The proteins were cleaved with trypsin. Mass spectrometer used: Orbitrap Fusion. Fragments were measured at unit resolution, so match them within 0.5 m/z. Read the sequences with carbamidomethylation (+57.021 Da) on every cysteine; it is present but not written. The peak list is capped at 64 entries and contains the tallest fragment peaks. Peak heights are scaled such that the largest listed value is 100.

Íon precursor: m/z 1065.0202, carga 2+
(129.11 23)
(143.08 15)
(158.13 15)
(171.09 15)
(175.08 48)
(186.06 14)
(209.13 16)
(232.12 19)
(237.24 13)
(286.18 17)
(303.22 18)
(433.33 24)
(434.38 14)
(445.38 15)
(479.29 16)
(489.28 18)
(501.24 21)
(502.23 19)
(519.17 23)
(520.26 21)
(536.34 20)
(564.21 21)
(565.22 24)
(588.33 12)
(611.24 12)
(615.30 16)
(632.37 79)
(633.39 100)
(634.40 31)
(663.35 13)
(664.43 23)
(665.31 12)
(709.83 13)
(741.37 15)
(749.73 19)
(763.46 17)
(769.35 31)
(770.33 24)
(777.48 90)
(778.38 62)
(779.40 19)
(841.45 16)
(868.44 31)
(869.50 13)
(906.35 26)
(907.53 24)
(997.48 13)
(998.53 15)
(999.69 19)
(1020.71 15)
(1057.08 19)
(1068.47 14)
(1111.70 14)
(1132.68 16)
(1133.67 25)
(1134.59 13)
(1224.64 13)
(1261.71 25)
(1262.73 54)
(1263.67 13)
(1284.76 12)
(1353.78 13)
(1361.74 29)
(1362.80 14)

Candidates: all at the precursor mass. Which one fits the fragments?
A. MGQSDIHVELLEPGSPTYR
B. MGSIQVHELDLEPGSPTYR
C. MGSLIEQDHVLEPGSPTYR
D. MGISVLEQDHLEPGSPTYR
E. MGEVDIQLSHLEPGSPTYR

A, i.e. MGQSDIHVELLEPGSPTYR. Matching b and y ions: 13 for A, 6 for B, 7 for C, 5 for D and 5 for E.

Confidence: confident
Matched peaks: 158.13 is y1-NH3+, 171.09 is b2-H2O+, 175.08 is y1+, 501.24 is b5-H2O+, 519.17 is b5+, 536.34 is y4+, 615.30 is b6-NH3+, 632.37 is b6+, 663.35 is y6-NH3+, 741.37 is a7+, 769.35 is b7+, 777.48 is y7+, 868.44 is b8+, 869.50 is b8+ isotope, 906.35 is y8+, 997.48 is b9+, 999.69 is y18++, 1132.68 is y10+, 1261.71 is y11+